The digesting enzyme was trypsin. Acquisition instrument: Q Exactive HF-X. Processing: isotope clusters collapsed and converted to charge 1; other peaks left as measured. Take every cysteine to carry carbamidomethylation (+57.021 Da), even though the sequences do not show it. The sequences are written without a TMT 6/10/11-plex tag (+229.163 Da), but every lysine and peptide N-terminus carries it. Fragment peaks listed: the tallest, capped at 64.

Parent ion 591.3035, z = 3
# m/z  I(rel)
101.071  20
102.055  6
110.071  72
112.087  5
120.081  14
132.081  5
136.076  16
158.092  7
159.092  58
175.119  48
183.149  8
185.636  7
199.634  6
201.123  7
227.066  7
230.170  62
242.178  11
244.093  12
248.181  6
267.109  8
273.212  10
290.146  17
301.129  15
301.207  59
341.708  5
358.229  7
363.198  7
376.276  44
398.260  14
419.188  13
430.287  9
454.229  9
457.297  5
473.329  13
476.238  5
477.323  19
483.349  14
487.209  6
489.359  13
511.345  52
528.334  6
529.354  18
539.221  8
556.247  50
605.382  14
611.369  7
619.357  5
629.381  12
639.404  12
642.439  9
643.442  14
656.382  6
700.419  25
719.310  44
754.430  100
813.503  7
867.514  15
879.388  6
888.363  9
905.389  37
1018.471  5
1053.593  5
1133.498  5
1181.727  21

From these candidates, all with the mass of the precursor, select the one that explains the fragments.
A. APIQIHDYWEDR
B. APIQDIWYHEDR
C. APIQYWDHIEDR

B fits best.

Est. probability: 0.99
Peak identities: Q immonium (101.071), E immonium (102.055), H immonium (110.071), R-NH3 immonium (112.087), Y immonium (136.076), y1-NH3 (158.092), W immonium (159.092), y1 (175.119), cleaved tag (230.170), int QD (244.093), int HE (267.109), a1 (273.212), y2 (290.146), int YH (301.129), b1 (301.207), b2 (398.260), y3 (419.188), int PIQD (454.229), a3 (483.349), int WYH (487.209), b3 (511.345), y4-NH3 (539.221), y4 (556.247), b4 (639.404), y5 (719.310), b5 (754.430), b6 (867.514), y6-NH3 (888.363), y6 (905.389), y7 (1018.471), b7 (1053.593), y8 (1133.498)